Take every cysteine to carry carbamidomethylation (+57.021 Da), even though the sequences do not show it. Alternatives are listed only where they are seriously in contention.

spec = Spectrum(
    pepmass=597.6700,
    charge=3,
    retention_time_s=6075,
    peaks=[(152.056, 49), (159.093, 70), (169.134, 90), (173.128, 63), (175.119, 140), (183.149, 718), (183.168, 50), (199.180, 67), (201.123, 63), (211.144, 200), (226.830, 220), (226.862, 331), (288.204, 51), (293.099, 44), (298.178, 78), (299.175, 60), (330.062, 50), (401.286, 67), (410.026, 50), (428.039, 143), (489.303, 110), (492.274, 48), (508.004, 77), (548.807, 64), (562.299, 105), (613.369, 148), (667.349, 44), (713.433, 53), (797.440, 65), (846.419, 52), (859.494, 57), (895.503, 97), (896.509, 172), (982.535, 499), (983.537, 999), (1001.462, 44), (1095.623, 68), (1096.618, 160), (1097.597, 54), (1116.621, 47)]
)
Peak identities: 169.134 (a2) | 489.303 (y5) | 562.299 (b5) | 713.433 (y7-NH3) | 859.494 (y8) | 1116.621 (y11)
Sequence: PVDLHISGLEQLGATIK, probability 55%

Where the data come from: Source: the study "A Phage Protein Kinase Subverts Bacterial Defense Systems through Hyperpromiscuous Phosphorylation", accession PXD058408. The origin of the sample is Escherichia coli. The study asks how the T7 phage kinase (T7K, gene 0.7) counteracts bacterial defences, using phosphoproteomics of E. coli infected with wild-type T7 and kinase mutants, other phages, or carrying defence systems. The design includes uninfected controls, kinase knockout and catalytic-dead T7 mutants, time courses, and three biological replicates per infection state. Cells were lysed in guanidinium buffer, proteins precipitated on filter plates and digested with trypsin, and phosphopeptides enriched with Fe-NTA beads. Sample conditions: material: cells. The peptides result from digestion with trypsin. Acquired with HCD fragmentation.